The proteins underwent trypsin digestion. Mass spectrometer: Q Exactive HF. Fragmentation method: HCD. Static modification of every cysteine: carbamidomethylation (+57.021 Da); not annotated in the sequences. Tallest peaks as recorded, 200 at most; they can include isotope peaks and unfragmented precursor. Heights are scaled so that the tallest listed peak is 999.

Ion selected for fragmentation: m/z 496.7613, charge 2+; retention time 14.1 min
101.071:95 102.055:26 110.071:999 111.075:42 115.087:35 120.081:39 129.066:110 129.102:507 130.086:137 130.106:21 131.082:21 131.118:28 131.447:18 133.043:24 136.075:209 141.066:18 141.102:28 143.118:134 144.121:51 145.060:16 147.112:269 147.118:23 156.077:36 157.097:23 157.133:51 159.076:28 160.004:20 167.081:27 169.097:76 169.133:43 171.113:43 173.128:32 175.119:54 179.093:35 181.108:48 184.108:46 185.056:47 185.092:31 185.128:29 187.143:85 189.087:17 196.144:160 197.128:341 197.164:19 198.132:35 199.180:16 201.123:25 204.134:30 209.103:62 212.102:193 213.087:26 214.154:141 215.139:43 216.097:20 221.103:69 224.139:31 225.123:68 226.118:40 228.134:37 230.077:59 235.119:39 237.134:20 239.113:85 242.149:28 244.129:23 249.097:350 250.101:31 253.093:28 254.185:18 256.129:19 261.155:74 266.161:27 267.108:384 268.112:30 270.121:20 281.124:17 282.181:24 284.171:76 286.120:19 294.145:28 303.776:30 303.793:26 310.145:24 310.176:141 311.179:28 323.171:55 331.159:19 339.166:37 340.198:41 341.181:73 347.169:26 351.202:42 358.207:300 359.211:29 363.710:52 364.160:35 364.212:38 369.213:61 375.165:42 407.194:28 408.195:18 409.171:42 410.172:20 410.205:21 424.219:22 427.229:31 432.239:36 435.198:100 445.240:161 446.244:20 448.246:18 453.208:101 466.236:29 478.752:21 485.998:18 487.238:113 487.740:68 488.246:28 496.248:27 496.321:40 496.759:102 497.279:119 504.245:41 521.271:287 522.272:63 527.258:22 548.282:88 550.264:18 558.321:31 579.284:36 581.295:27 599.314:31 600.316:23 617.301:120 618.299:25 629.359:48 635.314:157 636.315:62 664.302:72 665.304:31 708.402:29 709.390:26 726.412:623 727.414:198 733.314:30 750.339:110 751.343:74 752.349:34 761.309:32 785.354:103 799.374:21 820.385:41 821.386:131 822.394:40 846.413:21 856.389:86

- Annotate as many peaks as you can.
  147.112,y(1) +K
261.155,y(2) +N
358.207,y(3) +P
445.240,y(4) +S
558.321,y(5) +I
629.359,y(6) +A
726.412,y(7) +P
363.710,y(7)^2+
432.239,y(8)^2+ +H
267.108,b(2) +(ac)-SH
364.160,b(3) +P
435.198,b(4) +A
548.282,b(5) +I
635.314,b(6) +S
846.413,b(8) +PN
129.102,y(1)-18
130.086,y(1)-17
244.129,y(2)-17
340.198,y(3)-18
341.181,y(3)-17
427.229,y(4)-18
708.402,y(7)-18
709.390,y(7)-17
249.097,b(2)-18
617.301,b(6)-18
102.055,a(1)
239.113,a(2)
496.759,prec^2+
141.102,internal-PA-28
157.097,internal-SP-28
157.133,internal-AI-28
167.081,internal-SP-18
169.097,internal-PA
173.128,internal-IS-28
184.108,internal-PN-28
185.092,internal-SP
185.128,internal-AI
201.123,internal-IS
212.102,internal-PN
235.119,internal-HP
282.181,internal-PAI
369.213,internal-PAIS
110.071,immonium H
111.075,immonium H isotope
130.106,y(1)-18 isotope
250.101,b(2)-18 isotope
268.112,b(2) isotope
359.211,y(3) isotope
364.212,y(7)^2+ isotope
446.244,y(4) isotope
618.299,b(6)-18 isotope
636.315,b(6) isotope
727.414,y(7) isotope

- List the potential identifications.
  (ac)-SHPAISPNK (confidence 99%)

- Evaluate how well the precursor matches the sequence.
  Theoretical m/z 496.7616; mass error -0.7 ppm.